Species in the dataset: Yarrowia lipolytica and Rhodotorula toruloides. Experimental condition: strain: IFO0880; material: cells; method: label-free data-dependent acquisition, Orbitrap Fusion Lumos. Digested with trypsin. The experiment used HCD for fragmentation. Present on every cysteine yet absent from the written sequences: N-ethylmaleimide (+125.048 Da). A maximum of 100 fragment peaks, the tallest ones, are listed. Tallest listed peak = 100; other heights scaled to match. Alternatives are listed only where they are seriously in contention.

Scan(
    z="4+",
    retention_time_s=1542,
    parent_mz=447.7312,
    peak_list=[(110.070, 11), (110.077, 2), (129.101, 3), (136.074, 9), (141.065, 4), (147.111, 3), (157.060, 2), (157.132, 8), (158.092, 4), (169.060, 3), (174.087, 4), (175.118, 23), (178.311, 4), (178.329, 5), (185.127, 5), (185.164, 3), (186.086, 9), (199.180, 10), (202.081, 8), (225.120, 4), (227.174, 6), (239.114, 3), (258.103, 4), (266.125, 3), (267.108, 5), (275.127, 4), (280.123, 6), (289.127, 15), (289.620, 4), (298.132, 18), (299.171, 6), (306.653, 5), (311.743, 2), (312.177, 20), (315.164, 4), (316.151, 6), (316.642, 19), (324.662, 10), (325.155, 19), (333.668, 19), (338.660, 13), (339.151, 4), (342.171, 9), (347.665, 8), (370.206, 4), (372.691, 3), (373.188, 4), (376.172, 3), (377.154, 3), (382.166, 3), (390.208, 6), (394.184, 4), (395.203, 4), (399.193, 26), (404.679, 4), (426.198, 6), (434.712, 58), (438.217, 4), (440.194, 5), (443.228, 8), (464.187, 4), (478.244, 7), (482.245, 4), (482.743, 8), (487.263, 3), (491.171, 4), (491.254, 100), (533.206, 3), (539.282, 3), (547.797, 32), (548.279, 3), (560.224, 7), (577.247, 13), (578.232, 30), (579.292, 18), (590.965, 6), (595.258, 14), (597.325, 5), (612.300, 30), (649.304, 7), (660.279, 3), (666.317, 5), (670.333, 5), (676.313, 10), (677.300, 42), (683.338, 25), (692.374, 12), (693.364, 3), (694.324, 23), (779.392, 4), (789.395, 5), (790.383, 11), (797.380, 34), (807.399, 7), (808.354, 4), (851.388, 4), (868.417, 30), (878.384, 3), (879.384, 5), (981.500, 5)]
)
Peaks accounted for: 175.12 y1 +R, 312.18 y2 +H, 225.12 y3^2 +H, 612.30 y4 +Y, 306.65 y4^2, 683.34 y5 +A, 342.17 y5^2, 797.38 y6 +N, 399.19 y6^2, 868.42 y7 +A, 434.71 y7^2, 981.50 y8 +L, 491.25 y8^2, 547.80 y9^2 +L, 597.33 y10^2 +V, 394.18 b3 +QQH, 595.26 b5 +SN, 298.13 b5^2, 694.32 b6 +V, 347.67 b6^2, 807.40 b7 +L, 670.33 b12^2, 158.09 y1-17, 666.32 y5-17, 851.39 y7-17, 426.20 y7-17^2, 482.74 y8-17^2, 539.28 y9-17^2, 239.11 b2-18, 376.17 b3-18, 377.15 b3-17, 464.19 b4-17, 577.25 b5-18, 578.23 b5-17, 289.13 b5-18^2, 289.62 b5-17^2, 676.31 b6-18, 677.30 b6-17, 338.66 b6-18^2, 339.15 b6-17^2, 789.40 b7-18, 790.38 b7-17, 395.20 b7-18^2, 487.26 b9-18^2, 443.23 precursor-18^4, 157.13 int. LA-28, 174.09 int. SN-28, 185.13 int. LA, 186.09 int. AN, 199.18 int. LL-28, 202.08 int. SN, 227.17 int. LL, 266.13 int. QH, 275.13 int. HH, 299.17 int. LAN, 370.21 int. LANA, 110.07 immonium H, 136.07 immonium Y
Plausible peptides:
  QQHSNVLLANAYHHR | secure
Elemental formula: C77H118N28O22
Monoisotopic mass: 1786.8975 Da
Precursor error: -1.0 ppm
Cleavages seen: 11 of 14
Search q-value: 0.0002
Precursor neutral mass: 1786.896 Da